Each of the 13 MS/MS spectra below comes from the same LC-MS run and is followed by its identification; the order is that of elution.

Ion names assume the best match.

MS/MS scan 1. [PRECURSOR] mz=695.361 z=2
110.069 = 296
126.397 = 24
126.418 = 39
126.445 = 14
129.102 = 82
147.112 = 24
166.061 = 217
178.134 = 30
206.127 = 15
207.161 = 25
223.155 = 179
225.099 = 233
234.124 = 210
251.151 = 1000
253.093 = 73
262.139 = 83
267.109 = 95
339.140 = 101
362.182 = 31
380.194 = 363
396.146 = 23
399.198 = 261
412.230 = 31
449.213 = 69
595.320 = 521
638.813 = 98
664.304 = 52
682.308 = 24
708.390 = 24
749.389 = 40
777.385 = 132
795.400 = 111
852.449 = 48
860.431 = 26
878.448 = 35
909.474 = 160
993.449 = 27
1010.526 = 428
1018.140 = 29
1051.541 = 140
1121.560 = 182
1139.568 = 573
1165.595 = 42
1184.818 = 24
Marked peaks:
y1 +K	147.112
y2 +D	262.139
y3 +H	399.198
y5 +PV	595.320
y6 +I	708.390
y8 +GS	852.449
y9 +G	909.474
y10 +T	1010.526
y11 +E	1139.568
y12^2+ +H	638.813
b2 +LH	251.151
b3 +E	380.194
b7	682.308
b8 +I	795.400
y1-H2O	129.102
y11-H2O	1121.560
b3-H2O	362.182
b7-H2O	664.304
b8-H2O	777.385
a2	223.155
int HD-CO	225.099
int HD	253.093
int HE	267.109
int PVHD	449.213
H immonium	110.069
Proposed peptides:
- LHETGGSIPVHDK (confidence 0.99)
Formula: C60H96N18O20; Monoisotopic mass: 1388.7048 Da

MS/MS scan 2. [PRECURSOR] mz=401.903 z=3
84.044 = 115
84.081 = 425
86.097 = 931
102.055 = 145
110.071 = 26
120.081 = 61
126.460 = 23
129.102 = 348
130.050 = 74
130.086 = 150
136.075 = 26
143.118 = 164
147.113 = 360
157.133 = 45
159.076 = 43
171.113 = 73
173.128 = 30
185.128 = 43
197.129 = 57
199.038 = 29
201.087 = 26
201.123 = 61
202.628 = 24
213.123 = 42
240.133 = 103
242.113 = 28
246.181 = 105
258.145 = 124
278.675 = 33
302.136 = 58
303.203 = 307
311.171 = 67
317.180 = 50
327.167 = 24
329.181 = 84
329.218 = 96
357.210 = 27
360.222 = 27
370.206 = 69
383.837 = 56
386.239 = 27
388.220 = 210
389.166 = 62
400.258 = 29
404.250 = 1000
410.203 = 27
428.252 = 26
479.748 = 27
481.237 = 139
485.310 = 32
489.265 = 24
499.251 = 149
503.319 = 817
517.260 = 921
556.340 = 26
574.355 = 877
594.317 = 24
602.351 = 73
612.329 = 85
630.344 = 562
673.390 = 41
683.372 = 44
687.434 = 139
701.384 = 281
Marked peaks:
y1 +K	147.113
y2 +V	246.181
y3 +G	303.203
y4 +T	404.250
y4^2+	202.628
y5 +V	503.319
y6 +A	574.355
y7 +L	687.434
b3 +KST	317.180
b4 +A	388.220
b5 +E	517.260
b6 +L	630.344
b7 +A	701.384
y1-H2O	129.102
y1-NH3	130.086
y4-H2O	386.239
y5-H2O	485.310
y6-H2O	556.340
y6-H2O^2+	278.675
b4-H2O	370.206
b5-H2O	499.251
b6-H2O	612.329
b7-H2O	683.372
a4	360.222
a5	489.265
a7	673.390
p^2+	602.351
int AV-CO	143.118
int LA-CO	157.133
int TG	159.076
int AV	171.113
int VT-CO	173.128
int LA	185.128
int AE	201.087
int VT	201.123
int VTG-H2O	240.133
int VTG	258.145
int TAE	302.136
int AVTG	329.181
int VTGV	357.210
int STAE	389.166
E-H2O immonium	84.044
K-NH3 immonium	84.081
L/I immonium	86.097
E immonium	102.055
Proposed peptides:
- KSTAELAVTGVK (confidence 0.99)
Formula: C52H94N14O18; Monoisotopic mass: 1202.6871 Da

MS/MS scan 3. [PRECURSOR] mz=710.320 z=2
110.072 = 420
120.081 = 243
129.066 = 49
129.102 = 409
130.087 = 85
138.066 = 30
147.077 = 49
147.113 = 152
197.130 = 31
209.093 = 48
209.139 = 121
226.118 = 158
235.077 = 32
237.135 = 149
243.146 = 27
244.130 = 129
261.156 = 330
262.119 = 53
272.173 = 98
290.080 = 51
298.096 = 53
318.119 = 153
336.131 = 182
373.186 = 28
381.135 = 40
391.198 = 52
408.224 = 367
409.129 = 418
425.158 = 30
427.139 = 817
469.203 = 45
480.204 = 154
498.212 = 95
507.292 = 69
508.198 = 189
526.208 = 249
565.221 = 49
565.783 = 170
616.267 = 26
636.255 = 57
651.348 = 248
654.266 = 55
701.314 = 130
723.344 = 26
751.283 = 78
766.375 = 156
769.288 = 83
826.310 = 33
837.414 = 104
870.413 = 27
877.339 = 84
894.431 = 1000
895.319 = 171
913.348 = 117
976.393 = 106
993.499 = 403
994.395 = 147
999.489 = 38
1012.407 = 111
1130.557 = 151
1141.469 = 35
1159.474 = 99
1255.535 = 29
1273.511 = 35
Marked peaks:
y1 +K	147.113
y2 +N	261.156
y3 +F	408.224
y4 +V	507.292
y6 +GS	651.348
y7 +D	766.375
y8 +A	837.414
y9 +G	894.431
y10 +V	993.499
y11 +H	1130.557
y11^2+	565.783
b2 +EC(+57.02)	290.080
b3 +H	427.139
b4 +V	526.208
b6 +GA	654.266
b7 +D	769.288
b8 +G	826.310
b9 +S	913.348
b10 +V	1012.407
b11 +F	1159.474
y1-H2O	129.102
y1-NH3	130.087
y2-H2O	243.146
y2-NH3	244.130
y3-NH3	391.198
b3-H2O	409.129
b4-H2O	508.198
b5-H2O	565.221
b6-H2O	636.255
b7-H2O	751.283
b10-H2O	994.395
b11-H2O	1141.469
a4	498.212
p-H2O^2+	701.314
int GA	129.066
int HV-CO	209.139
int HV	237.135
int FN	262.119
int C(+57.02)H	298.096
H immonium	110.072
F immonium	120.081
Proposed peptides:
- EC(+57.02)HVGADGSVFNK (confidence 0.99)
Formula: C59H90N18O21S; Monoisotopic mass: 1418.6249 Da

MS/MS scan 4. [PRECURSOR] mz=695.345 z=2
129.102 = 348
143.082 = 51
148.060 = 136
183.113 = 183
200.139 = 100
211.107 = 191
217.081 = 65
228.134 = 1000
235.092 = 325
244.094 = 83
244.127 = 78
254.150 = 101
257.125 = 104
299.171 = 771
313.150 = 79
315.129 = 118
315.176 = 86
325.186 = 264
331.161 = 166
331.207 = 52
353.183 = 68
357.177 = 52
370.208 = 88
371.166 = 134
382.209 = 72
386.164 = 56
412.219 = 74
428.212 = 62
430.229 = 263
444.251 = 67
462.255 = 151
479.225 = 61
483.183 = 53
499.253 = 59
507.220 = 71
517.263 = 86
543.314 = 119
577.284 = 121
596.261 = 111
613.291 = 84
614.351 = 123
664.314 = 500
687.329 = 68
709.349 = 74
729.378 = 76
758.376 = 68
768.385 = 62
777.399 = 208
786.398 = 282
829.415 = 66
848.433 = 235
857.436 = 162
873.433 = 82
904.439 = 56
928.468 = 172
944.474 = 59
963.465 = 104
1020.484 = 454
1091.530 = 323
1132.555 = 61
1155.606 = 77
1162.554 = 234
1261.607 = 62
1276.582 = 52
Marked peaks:
y3 +GVR	331.207
y8	904.439
y10 +DL	1132.555
y11 +E	1261.607
b8	944.474
Proposed peptides:
- KEDLDTLEDGVR (confidence 0.90)
Formula: C57H96N16O24; Monoisotopic mass: 1388.6783 Da

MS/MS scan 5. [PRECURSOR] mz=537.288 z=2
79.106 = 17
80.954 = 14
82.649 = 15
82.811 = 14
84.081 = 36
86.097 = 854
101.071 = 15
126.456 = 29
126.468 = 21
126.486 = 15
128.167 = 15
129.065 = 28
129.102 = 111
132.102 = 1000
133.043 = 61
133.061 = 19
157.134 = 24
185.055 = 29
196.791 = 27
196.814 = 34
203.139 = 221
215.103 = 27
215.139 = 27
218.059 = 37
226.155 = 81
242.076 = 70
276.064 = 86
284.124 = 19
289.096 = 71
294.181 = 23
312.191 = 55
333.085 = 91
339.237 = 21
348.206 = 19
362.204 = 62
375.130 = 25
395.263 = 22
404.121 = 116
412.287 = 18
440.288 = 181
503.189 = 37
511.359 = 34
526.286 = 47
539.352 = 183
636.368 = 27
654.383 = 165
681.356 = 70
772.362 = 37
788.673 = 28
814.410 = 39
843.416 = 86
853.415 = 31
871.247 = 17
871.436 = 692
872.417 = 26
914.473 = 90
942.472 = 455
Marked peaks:
y1 +L	132.102
y2 +A	203.139
b2 +KP	226.155
b4 +TI	440.288
b5 +V	539.352
b6 +D	654.383
b7 +C(+57.02)	814.410
b8 +G	871.436
b9 +A	942.472
b6-H2O	636.368
b8-H2O	853.415
a5	511.359
a9	914.473
int GA-CO	101.071
int GA	129.065
int VD	215.103
int TI	215.139
int C(+57.02)G	218.059
int DC(+57.02)	276.064
int C(+57.02)GA	289.096
int PTI-H2O	294.181
int PTI	312.191
int DC(+57.02)G	333.085
int VDC(+57.02)	375.130
int DC(+57.02)GA	404.121
int PTIVD	526.286
K-NH3 immonium	84.081
L/I immonium	86.097
C(cam) immonium	133.043
Proposed peptides:
- KPTIVDC(+57.02)GAL (confidence 0.99)
Formula: C46H80N12O15S; Monoisotopic mass: 1072.5587 Da

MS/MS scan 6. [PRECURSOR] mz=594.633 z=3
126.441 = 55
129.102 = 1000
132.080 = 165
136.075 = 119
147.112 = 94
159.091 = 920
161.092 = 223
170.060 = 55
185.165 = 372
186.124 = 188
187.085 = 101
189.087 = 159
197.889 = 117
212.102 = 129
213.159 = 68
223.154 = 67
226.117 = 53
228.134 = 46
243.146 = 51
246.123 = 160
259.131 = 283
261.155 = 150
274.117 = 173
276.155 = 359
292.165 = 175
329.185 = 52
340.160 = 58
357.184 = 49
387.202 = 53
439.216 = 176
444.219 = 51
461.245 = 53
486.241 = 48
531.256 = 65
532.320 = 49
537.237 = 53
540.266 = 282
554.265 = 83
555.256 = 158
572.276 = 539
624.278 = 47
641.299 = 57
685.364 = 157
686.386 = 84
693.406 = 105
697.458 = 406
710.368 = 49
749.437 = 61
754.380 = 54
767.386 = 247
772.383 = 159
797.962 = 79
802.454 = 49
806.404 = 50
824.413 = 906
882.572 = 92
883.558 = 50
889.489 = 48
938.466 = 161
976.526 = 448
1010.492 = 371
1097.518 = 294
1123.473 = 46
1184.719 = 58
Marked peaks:
y2 +KE	276.155
y3 +Y	439.216
y4 +T	540.266
y6 +GL	710.368
y7 +G	767.386
y8 +G	824.413
y9 +W	1010.492
y10 +S	1097.518
b3 +GGK	243.146
b4 +N	357.184
b5 +S	444.219
b6 +Q	572.276
b7 +I	685.364
b8 +S	772.383
y2-NH3	259.131
y8-H2O	806.404
b3-NH3	226.117
b4-NH3	340.160
b6-H2O	554.265
b6-NH3	555.256
b8-H2O	754.380
int GK	186.124
int GGL	228.134
int SW-CO	246.123
int SW	274.117
int YK	292.165
int ISW	387.202
Y immonium	136.075
W immonium	159.091
Proposed peptides:
- GGKNSQISWGGGLTYKE (confidence 0.99)
Formula: C78H120N22O26; Monoisotopic mass: 1780.8744 Da

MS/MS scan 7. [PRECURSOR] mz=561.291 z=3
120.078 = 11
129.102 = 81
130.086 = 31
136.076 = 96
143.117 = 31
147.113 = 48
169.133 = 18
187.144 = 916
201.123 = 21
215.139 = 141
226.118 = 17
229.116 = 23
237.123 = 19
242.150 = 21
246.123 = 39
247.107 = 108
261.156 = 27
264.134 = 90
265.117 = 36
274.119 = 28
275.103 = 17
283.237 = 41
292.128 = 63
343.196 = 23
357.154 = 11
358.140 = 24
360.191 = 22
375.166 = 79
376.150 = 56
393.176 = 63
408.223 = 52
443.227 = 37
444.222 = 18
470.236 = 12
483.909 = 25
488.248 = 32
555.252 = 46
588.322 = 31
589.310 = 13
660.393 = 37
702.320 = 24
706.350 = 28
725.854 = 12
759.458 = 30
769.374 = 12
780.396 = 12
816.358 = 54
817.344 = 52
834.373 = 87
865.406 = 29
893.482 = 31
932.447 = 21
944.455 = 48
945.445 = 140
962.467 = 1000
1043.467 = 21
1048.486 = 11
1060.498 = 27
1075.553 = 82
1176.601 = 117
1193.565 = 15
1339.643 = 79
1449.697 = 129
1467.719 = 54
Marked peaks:
y1 +K	147.113
y2 +N	261.156
y3 +F	408.223
y8	962.467
y9 +I	1075.553
y10 +T	1176.601
y12 +QY	1467.719
b2 +TI	215.139
b3 +Q	343.196
y1-H2O	129.102
y1-NH3	130.086
y8-H2O	944.455
y8-NH3	945.445
y12-H2O	1449.697
y12-NH3^2+	725.854
b4-H2O	488.248
a2	187.144
int YT-CO	237.123
int IQ	242.150
int YT-H2O	247.107
int QY-CO	264.134
int YT	265.117
int QY	292.128
int QYT-H2O	375.166
int QYT	393.176
int PGRED	555.252
int PGREDF	702.320
F immonium	120.078
Y immonium	136.076
Proposed peptides:
- TIQYTIPGREDFNK (confidence 0.99)
Formula: C75H116N20O24; Monoisotopic mass: 1680.8471 Da

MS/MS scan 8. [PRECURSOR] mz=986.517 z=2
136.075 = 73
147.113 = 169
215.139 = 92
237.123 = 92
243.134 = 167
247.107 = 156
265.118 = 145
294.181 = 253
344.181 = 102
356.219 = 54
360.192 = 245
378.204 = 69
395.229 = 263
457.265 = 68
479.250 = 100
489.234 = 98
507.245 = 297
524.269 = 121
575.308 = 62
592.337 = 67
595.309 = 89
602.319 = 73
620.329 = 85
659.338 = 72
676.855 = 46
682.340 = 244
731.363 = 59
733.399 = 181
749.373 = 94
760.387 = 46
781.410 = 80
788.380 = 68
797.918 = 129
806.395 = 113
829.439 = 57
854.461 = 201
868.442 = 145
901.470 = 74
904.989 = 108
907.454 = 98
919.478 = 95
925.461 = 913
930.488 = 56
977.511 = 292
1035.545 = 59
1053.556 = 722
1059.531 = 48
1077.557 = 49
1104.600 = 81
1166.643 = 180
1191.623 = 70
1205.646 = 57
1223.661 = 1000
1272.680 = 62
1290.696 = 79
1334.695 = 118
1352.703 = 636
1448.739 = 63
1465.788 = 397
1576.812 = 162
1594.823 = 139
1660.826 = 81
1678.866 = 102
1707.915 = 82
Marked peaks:
y1 +K	147.113
y2 +F	294.181
y3 +T	395.229
y4 +E	524.269
y5 +A	595.309
y6 +S	682.340
y7 +V	781.410
y8 +S	868.442
y9 +G	925.461
y10 +K	1053.556
y11 +L	1166.643
y12 +G	1223.661
y13 +E	1352.703
y13^2+	676.855
y14 +L	1465.788
y14^2+	733.399
y15 +E	1594.823
y15^2+	797.918
y16 +L	1707.915
y16^2+	854.461
y17^2+ +T	904.989
b2 +YT	265.118
b3 +L	378.204
b4 +E	507.245
b5 +L	620.329
b6 +E	749.373
b7 +G	806.395
b8 +L	919.478
b10 +KG	1104.600
b11 +S	1191.623
b12 +V	1290.696
b16	1678.866
y9-H2O	907.454
y10-H2O	1035.545
y11-NH3^2+	575.308
y12-H2O	1205.646
y13-H2O	1334.695
y15-H2O	1576.812
b2-H2O	247.107
b3-H2O	360.192
b4-H2O	489.234
b5-H2O	602.319
b6-H2O	731.363
b7-H2O	788.380
b8-H2O	901.470
b12-H2O	1272.680
a2	237.123
a4	479.250
a5	592.337
p-H2O^2+	977.511
int TL	215.139
int LE	243.134
int TLE	344.181
int LEL	356.219
int TLEL	457.265
Y immonium	136.075
Proposed peptides:
- YTLELEGLKGSVSAETFK (confidence 0.99)
Formula: C89H142N20O30; Monoisotopic mass: 1971.0201 Da

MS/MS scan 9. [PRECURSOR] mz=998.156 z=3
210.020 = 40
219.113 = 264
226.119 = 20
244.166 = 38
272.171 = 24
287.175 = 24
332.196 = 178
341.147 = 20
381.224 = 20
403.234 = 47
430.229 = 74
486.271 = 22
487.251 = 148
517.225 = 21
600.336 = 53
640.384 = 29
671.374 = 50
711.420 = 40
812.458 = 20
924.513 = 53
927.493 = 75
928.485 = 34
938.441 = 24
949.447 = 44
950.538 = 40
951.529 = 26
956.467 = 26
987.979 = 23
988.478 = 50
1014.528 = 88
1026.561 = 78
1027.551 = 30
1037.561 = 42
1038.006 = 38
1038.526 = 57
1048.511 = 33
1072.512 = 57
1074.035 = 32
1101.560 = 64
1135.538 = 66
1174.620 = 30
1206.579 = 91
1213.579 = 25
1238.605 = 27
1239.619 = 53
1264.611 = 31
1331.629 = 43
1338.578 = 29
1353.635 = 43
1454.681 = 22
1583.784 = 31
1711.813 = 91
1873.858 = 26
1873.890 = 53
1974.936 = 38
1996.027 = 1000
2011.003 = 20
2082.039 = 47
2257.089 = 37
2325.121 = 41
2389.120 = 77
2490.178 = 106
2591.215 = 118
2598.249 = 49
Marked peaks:
y4	430.229
y5 +G	487.251
y6 +L	600.336
y7 +A	671.374
y10 +PM(+15.99)V	1014.528
y11 +S	1101.560
y18	1873.890
y19 +T	1974.936
y19^2+	987.979
b2 +AF	219.113
b3 +I	332.196
b4 +A	403.234
y11-CH4SO	1037.561
y12-CH4SO	1174.620
b5-H2O	486.271
b12-H2O	1264.611
int GPA	226.119
int GPAD	341.147
y19^2+ 13C	988.478
Proposed peptides:
- AFIATTDQAVTYGAGTWHSPM(+15.99)VALGPADK (confidence 0.90)
Formula: C134H202N34O42S; Monoisotopic mass: 2991.4437 Da

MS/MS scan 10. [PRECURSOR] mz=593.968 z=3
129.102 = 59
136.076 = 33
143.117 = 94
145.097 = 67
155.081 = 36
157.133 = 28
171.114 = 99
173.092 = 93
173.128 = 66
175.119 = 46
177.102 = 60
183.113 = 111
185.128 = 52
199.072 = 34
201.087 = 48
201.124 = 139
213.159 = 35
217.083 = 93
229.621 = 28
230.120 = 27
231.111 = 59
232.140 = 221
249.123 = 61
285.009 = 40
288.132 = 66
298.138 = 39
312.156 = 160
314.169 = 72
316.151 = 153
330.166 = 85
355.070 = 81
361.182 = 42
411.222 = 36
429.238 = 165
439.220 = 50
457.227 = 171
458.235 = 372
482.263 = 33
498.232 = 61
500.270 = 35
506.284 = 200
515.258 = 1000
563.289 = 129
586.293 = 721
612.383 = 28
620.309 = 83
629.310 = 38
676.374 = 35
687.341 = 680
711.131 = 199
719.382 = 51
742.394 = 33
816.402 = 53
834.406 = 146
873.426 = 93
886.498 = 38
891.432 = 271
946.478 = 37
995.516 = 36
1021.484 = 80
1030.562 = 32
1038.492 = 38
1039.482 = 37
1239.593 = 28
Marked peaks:
y1 +R	175.119
y2 +G	232.140
y3 +E	361.182
y4 +P	458.235
y4^2+	229.621
y5 +G	515.258
y6 +A	586.293
y7 +T	687.341
y8 +F	834.406
y9 +G	891.432
y10 +F	1038.492
b2 +IS	201.124
b3 +E	330.166
b4 +V	429.238
b7 +LAE	742.394
b9 +FG	946.478
y5-NH3	498.232
y5-H2O^2+	249.123
y8-H2O	816.402
y9-H2O	873.426
y10-NH3	1021.484
b2-H2O	183.113
b3-H2O	312.156
b4-H2O	411.222
a2	173.128
int TA-CO	145.097
int GP	155.081
int LA-CO	157.133
int TA	173.092
int LA	185.128
int SE-H2O	199.072
int AE	201.087
int VL	213.159
int SE	217.083
int SEV-H2O	298.138
int LAE	314.169
int SEV	316.151
Proposed peptides:
- ISEVLAEFGFTAGPEGR (confidence 0.98)
Formula: C80H122N20O26; Monoisotopic mass: 1778.8839 Da

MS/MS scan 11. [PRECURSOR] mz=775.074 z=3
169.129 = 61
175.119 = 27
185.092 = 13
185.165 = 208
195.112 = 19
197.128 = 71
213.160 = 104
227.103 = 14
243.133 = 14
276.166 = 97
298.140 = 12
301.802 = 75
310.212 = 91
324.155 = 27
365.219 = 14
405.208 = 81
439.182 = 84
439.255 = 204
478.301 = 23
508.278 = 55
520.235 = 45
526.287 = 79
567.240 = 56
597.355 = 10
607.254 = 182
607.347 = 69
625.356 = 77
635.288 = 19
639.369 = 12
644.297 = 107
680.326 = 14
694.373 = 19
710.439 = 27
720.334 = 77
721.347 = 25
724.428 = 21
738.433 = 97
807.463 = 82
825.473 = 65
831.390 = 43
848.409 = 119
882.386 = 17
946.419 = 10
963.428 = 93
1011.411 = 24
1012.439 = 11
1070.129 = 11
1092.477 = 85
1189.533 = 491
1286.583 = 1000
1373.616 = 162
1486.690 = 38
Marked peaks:
y1 +R	175.119
y2 +T	276.166
y3 +E	405.208
y4 +D	520.235
y7 +QLS	848.409
y8 +D	963.428
y9 +E	1092.477
y10 +P	1189.533
y11 +P	1286.583
y12 +S	1373.616
y13 +L	1486.690
b2 +VI	213.160
b3 +P	310.212
b7	738.433
y7-NH3	831.390
y11-NH3^2+	635.288
a2	185.165
a7	710.439
int SP	185.092
int PP	195.112
int PV	197.128
int PE	227.103
int LE	243.133
int PPE	324.155
int PPED	439.182
int PVLE	439.255
int PVLES	526.287
int PPEDQ	567.240
int PVLESV	625.356
int PPEDQL	680.326
Proposed peptides:
- VIPVLESVLSPPEDQLSDETR (confidence 0.99)
Formula: C101H167N25O37; Monoisotopic mass: 2322.1955 Da

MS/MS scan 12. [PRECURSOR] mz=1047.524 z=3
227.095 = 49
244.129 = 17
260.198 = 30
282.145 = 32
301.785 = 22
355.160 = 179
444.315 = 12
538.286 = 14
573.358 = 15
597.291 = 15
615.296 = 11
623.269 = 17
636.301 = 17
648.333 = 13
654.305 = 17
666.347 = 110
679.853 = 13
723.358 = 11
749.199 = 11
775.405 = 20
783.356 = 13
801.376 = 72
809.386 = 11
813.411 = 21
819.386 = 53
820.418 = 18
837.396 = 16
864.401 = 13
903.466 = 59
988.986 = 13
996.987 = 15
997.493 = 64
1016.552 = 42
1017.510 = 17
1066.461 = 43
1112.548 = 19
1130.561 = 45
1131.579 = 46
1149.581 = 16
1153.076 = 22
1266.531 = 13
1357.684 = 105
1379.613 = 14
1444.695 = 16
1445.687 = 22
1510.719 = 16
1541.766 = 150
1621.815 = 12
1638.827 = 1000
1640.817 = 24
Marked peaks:
y2 +LK	260.198
y4 +AL	444.315
y5 +E	573.358
y7 +SD	775.405
y8 +Q	903.466
y9 +L	1016.552
y10 +D	1131.579
y12 +PE	1357.684
y13 +S	1444.695
y14 +P	1541.766
y15 +P	1638.827
y18^2+ +PEQ	996.987
b8	837.396
y15-NH3	1621.815
b6-H2O	615.296
b8-H2O	819.386
b11-H2O	1130.561
int PPS	282.145
int PEQ	355.160
int PTLPE	538.286
int PPSPED	623.269
int PTLPEQ	666.347
y13 13C	1445.687
Proposed peptides:
- TTSTELGFPTLPEQPPSPEDLQSDEALLK (confidence 0.90)
Formula: C138H218N32O51; Monoisotopic mass: 3139.5449 Da

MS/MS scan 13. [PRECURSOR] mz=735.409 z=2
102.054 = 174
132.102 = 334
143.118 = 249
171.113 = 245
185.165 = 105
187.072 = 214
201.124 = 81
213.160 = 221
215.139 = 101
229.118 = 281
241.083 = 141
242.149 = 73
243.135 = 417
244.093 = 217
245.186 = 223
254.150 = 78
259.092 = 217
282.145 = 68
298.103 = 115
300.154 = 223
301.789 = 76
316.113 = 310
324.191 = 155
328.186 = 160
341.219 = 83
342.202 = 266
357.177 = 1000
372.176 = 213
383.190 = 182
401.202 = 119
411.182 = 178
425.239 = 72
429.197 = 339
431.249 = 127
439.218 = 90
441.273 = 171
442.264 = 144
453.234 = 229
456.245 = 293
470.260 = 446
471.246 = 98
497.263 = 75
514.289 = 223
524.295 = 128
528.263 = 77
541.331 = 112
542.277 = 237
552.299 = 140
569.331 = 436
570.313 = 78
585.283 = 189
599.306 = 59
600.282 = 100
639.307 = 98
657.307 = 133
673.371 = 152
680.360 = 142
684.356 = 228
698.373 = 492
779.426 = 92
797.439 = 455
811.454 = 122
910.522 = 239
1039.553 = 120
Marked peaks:
y1 +L	132.102
y2 +L	245.186
y4 +EG	431.249
y6 +LE	673.371
b2 +LD	229.118
b3 +Q	357.177
b4 +L	470.260
b5 +V	569.331
b6 +E	698.373
b7 +V	797.439
b8 +L	910.522
y5-H2O	542.277
b4-NH3	453.234
b5-NH3	552.299
b6-H2O	680.360
b7-H2O	779.426
a2	201.124
a4	442.264
a5	541.331
int GL-CO	143.118
int GL	171.113
int LV-CO	185.165
int EG	187.072
int LV	213.160
int LE-CO	215.139
int EE-H2O	241.083
int QL	242.149
int LE	243.135
int DQ	244.093
int EE	259.092
int EGL-H2O	282.145
int EEG-H2O	298.103
int EGL	300.154
int EEG	316.113
int LVE-H2O	324.191
int VEV	328.186
int QLV	341.219
int LVE	342.202
int LEE	372.176
int LEEG	429.197
int LVEV	441.273
int DQLV	456.245
int EVLE	471.246
E immonium	102.054
Proposed peptides:
- LDQLVEVLEEGLL (confidence 0.99)
Formula: C66H112N14O23; Monoisotopic mass: 1468.8025 Da

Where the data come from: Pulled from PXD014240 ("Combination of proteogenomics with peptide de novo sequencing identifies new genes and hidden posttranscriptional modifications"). In terms of species, the sample is from Sordaria macrospora. Sample details: strain: R19027 (wild type); genotype: wild type; genome: PRJNA391581; material: mycelium; time: 7 days; medium: BMM liquid medium; method: trypsin digestion, pH 8. Proteins were proteolysed with trypsin.